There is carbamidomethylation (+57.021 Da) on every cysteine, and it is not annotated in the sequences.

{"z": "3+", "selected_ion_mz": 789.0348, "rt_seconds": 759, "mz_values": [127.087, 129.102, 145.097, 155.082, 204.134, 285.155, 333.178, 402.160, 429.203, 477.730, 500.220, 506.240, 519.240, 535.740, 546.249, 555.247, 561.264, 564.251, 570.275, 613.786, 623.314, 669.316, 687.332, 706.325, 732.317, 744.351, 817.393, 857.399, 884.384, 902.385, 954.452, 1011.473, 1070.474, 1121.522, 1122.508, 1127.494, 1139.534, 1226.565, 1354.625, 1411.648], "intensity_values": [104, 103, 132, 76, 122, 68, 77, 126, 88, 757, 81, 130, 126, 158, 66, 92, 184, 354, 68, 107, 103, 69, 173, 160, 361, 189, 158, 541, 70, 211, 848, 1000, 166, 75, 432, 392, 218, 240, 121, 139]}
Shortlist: none found
Neutral mass: 2364.083 Da

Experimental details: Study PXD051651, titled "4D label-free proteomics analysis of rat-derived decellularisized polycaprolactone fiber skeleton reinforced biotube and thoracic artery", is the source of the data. The sample was taken from Rattus norvegicus. Recorded for this sample: material: decellularized polycaprolactone fiber reinforced biotube. The proteins had been digested by trypsin. MS2 spectra: HCD, acquired on Orbitrap Fusion.